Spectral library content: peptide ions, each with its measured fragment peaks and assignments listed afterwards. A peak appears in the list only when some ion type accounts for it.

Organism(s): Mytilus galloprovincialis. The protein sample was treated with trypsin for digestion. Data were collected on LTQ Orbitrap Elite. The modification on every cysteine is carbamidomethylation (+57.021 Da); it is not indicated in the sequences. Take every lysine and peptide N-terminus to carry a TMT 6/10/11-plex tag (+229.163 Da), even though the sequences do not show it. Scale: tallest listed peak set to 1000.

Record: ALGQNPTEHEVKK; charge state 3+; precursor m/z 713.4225
110.071,165 [Imm-H]  230.170,1000 [cleaved tag]
273.212,243 [a1]  301.206,370 [b1]
376.275,251 [y1]  386.295,58 [a2]
414.290,219 [b2]  416.803,59 [y3++]
471.311,231 [b3]  549.854,90 [y5++]
571.375,164 [a4]  594.251,77 [int PTEHE]
599.370,367 [b4]  733.532,147 [y2]
832.601,106 [y3]  911.508,61 [b7]
961.644,161 [y4]  1023.530,42 [b8-NH3]
1040.555,176 [b8]  1098.700,156 [y5]
1227.738,141 [y6]  1405.712,40 [b11]
1425.843,159 [y8]
P(correct): 0.99

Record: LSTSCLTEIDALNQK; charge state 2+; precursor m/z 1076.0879
230.170,1000 [cleaved tag]  315.258,236 [a1]
343.254,217 [b1]  376.275,213 [y1]
430.284,190 [b2]  504.335,129 [y2]
531.330,101 [b3]  590.368,107 [a4]
618.374,294 [b4]  750.396,151 [a5]
778.395,229 [b5]  802.493,144 [y5]
891.474,131 [b6]  917.519,141 [y6]
1121.562,181 [b8]
P(correct): 0.99

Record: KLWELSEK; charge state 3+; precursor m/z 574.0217
230.168,1000 [cleaved tag]  294.216,70 [b1++]
376.273,310 [y1]  505.315,102 [y2]
559.428,47 [a1]  564.858,45 [b5++]
587.423,136 [b1]  592.346,350 [y3]
672.511,198 [a2]  700.511,176 [b2]
705.430,243 [y4]  816.453,47 [y5-H2O]
834.472,164 [y5]  858.583,214 [a3]
886.584,177 [b3]  987.625,254 [a4]
1015.628,368 [b4]  1020.545,115 [y6]
P(correct): 0.99

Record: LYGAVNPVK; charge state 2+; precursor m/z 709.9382
136.075,72 [Imm-Y]  230.168,1000 [cleaved tag]
292.127,61 [int YGA]  311.169,28 [int VNP]
315.257,225 [a1]  343.251,239 [b1]
376.273,243 [y1]  475.338,24 [y2]
478.318,32 [a2]  506.312,131 [b2]
563.335,176 [b3]  572.392,387 [y3]
606.378,161 [a4]  634.371,354 [b4]
669.405,43 [y4-NH3]  686.434,138 [y4]
705.441,53 [a5]  733.439,134 [b5]
785.496,22 [y5]  819.480,40 [a6]
847.481,242 [b6]  913.554,31 [y7]
1418.863,39 [precursor]
P(correct): 0.99

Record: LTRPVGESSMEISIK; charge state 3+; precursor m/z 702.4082
104.052,86 [Imm-M]  230.170,1000 [cleaved tag]
254.150,57 [int PVG]  315.259,79 [a1]
343.254,81 [b1]  376.276,607 [y1]
489.361,230 [y2]  558.377,75 [y3-H2O]
576.392,809 [y3]  583.378,336 [b3-NH3]
689.475,267 [y4]  779.499,109 [b5-NH3]
800.419,83 [b13-NH3++]  818.517,123 [y5]
836.517,67 [b6-NH3]  949.558,91 [y6]
965.563,78 [b7-NH3]  1388.735,654 [a11]
1416.731,761 [b11]
P(correct): 0.99